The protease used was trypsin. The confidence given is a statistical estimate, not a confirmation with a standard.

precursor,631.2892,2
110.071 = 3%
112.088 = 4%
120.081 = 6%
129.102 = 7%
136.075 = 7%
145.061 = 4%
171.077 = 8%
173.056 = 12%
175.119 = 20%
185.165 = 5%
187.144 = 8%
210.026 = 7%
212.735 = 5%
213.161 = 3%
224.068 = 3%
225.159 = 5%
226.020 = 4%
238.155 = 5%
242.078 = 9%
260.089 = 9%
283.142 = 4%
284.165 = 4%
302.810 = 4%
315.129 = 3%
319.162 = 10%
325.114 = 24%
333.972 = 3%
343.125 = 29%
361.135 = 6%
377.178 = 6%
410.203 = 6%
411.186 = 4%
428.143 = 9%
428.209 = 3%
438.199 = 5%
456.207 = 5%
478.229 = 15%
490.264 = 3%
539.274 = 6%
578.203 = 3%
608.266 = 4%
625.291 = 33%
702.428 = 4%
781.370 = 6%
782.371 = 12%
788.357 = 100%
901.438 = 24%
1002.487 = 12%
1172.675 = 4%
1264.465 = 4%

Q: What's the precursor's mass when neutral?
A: The expression (m/z − 1.00728) × 2 evaluates to 1260.564 Da.

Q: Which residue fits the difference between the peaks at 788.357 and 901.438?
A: That is a gap of 113.081, so it matches leucine or isoleucine (L/I) (residue mass 113.084).

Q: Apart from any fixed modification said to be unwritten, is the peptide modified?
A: Modifications to report: none.

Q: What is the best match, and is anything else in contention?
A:
1. DGSTIYFTSDR - 0.99

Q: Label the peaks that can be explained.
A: {"175.119": "y1", "377.178": "y3", "478.229": "y4", "625.291": "y5", "788.357": "y6", "901.438": "y7", "1002.487": "y8", "173.056": "b2", "260.089": "b3", "361.135": "b4", "608.266": "y5-NH3", "242.078": "b3-H2O", "343.125": "b4-H2O", "456.207": "b5-H2O", "145.061": "a2", "112.088": "immonium R-NH3", "120.081": "immonium F", "136.075": "immonium Y"}

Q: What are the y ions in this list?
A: y1, y3, y4, y5, y6, y7 and y8.

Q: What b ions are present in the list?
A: b2, b3 and b4.

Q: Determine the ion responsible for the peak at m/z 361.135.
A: The signal at m/z 361.135 is annotated b4: the first 4 residues (DGST), charge 1+.

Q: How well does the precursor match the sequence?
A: Referenced to the computed m/z of 631.2884, the error is +1.3 ppm.